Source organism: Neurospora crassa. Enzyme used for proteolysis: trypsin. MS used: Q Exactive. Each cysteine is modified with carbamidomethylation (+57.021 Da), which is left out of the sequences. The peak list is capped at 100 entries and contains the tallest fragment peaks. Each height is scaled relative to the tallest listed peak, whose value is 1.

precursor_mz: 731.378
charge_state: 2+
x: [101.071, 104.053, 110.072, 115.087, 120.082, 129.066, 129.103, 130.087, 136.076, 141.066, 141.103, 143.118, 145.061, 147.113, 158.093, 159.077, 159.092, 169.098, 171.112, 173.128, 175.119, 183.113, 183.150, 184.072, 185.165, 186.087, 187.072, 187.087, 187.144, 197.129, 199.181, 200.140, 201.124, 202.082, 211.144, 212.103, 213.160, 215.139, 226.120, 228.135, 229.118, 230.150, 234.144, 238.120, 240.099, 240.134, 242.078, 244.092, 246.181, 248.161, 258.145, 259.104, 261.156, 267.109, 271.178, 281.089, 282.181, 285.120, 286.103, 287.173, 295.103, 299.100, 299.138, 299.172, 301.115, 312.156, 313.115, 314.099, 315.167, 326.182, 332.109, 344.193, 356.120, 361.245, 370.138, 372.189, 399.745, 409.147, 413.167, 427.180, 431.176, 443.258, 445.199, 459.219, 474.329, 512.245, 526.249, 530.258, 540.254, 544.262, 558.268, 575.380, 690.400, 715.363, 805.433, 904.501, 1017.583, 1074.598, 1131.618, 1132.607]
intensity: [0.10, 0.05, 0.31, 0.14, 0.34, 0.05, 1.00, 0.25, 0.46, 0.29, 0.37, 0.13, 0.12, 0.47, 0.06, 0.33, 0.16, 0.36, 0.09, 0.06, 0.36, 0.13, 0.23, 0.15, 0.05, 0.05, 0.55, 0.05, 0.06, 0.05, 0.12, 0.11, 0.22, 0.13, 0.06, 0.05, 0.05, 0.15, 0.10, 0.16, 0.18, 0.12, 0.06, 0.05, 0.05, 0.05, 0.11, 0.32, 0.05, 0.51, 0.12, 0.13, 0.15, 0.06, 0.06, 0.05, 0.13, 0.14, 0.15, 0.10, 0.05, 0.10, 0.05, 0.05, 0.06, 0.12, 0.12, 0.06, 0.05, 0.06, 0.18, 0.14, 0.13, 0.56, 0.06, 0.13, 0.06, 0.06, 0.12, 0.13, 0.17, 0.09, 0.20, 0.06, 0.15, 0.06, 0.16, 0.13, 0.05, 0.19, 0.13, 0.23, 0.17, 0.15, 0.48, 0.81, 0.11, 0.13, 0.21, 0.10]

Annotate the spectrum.
ion	m/z
y1-H2O	129.103
y1-NH3	130.087
y1	147.113
a2	159.077
int(GSG-H2O)	184.072
b2	187.072
int(GSG)	202.082
int(GGI)	228.135
y2-H2O	230.150
b3	244.092
y2	248.161
int(GSGG)	259.104
b4-H2O	313.115
int(DDT-H2O)	314.099
int(SGGI)	315.167
int(DDT)	332.109
y3	361.245
b5-H2O	370.138
int(VDDT)	431.176
y4	474.329
y5	575.380
y6	690.400
y7	805.433
y8	904.501
y9	1017.583
y10	1074.598
y11	1131.618

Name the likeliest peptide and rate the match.
ADGSGGIVDDTILTK (confidence 99%)

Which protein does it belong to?
Aminomethyltransferase (NCU02727, Q7SGC2), residues 174 to 188.

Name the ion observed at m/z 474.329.
Assignment for m/z 474.329: y4, i.e. the last 4 residues (ILTK), charge 1+.

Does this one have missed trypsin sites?
Missed sites: 0.